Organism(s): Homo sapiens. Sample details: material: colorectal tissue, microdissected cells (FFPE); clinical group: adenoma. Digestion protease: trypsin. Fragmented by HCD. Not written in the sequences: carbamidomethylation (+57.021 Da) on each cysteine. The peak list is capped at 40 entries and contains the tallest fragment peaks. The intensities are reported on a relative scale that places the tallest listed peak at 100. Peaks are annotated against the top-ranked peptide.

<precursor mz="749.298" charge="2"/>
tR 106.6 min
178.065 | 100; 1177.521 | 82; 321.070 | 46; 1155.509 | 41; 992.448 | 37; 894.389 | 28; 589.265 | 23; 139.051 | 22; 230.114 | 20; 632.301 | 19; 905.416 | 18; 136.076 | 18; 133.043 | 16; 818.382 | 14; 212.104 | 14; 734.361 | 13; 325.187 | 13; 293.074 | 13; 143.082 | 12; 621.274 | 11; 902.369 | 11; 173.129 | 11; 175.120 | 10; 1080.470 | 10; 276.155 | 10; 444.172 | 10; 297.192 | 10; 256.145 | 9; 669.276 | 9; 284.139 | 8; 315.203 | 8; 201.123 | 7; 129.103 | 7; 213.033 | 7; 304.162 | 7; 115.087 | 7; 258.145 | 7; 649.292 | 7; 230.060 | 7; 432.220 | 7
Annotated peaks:
m/z 276.155: y2 +EK
m/z 621.274: y5 +TED
m/z 734.361: y6 +L
m/z 894.389: y7 +C
m/z 1080.470: y8 +W
m/z 1177.521: y9 +P
m/z 589.265: y9^2
m/z 669.276: y10^2 +C
m/z 321.070: b2 +CC
m/z 129.103: y1-H2O
m/z 258.145: y2-H2O
m/z 133.043: a1
m/z 293.074: a2
m/z 444.172: internal-CPW
Leading candidate: CCPWCLTEDEK
Match probability: 99%
Formula: C61H92N16O22S3
Calculated mass: 1496.5734 Da
Intensity explained: 39%
Bond coverage: 7 of 10
Protein's organism: Homo sapiens
Residues the ladder does not order: T7-D9, E10-K11